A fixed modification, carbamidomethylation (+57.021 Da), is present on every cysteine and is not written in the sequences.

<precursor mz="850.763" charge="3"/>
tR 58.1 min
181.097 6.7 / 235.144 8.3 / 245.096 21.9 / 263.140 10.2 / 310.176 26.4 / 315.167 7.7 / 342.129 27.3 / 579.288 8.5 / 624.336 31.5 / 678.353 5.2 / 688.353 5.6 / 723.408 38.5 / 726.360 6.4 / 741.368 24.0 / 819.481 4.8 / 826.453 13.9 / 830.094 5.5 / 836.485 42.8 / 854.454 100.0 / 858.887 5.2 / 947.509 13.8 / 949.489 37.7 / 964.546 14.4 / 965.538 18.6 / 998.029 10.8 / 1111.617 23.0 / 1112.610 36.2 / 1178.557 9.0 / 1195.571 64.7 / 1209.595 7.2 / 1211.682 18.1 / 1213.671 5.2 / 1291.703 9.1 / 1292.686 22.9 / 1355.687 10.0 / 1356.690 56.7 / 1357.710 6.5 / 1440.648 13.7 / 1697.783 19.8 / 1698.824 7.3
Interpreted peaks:
internal VY-CO	235.144
internal PM(+15.99)	245.096
internal VY	263.140
y2	310.176
internal VSQ	315.167
internal PED	342.129
y5	624.336
y11^2	678.353
y6	723.408
b6	741.368
a7	826.453
y7	836.485
b7	854.454
y8-NH3	947.509
y8	964.546
y9	1111.617
b10-NH3	1178.557
b10	1195.571
y11-CH4SO	1291.703
y11	1355.687
b14-NH3	1697.783
Proposed peptides: {"KFAQEHLPEDPM(+15.99)FQLVSQVYK": "probable, 90%"}
Modified residues: oxidation on M12
Intensity explained: 65%
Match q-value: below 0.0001
From protein: Citrate synthase (SMACR_02401, A0A8S8ZFM5)
Residues: 367-387
Neutral mass: 2549.267 Da
Stretches of unproven order: K1-H6, P8-D10, P11-M12, S17-V19, Y20-K21

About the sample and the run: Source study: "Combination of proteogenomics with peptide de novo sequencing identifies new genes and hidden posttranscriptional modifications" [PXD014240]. Derived from Sordaria macrospora. Recorded for this sample: strain: R19027 (wild type); genotype: wild type; genome: PRJNA391581; material: mycelium; time: 7 days; medium: BMM liquid medium; method: trypsin digestion, pH 8. Cleaved with trypsin.